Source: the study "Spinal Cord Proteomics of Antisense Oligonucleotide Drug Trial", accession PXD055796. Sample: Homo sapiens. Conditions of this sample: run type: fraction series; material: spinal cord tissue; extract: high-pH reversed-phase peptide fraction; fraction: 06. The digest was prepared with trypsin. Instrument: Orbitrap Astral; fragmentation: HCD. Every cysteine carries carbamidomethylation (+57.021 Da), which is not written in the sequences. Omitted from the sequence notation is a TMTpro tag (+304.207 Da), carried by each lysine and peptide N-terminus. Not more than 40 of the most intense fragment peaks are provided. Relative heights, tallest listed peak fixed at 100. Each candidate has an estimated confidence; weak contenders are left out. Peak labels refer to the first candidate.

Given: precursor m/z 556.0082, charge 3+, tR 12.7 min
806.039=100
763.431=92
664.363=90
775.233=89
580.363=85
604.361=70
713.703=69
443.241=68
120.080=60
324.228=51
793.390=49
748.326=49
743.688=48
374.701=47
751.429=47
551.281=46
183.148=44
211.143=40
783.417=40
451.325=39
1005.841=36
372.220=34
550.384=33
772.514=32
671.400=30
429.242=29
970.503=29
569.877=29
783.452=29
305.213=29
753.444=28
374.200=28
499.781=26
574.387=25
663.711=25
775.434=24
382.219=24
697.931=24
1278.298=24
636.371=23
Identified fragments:
451.325: y(1) +K
580.363: y(2) +E
551.281: b(2) +DM
664.363: b(3) +I
763.431: b(4) +V
636.371: a(3)
324.228: internal PIL
305.213: whole tag
Possible identities: {"DMIVPILEK": "99%"}
Modified residues: only the fixed ones; Molecular formula: C64[13C]14H134N12[15N]4O20S; Calculated monoisotopic mass: 1665.0032 Da; Precursor mass error: -0.3 ppm; Explained intensity: 25%; Cleavages seen: 5 of 8; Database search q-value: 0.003; From protein: Scaffold protein ILK (ILK, Q13418); Taxon: Homo sapiens; Neutral mass: 1665.003 Da; Specificity: one end was not made by the enzyme; Order taken from the database: D1-M2, P5-L7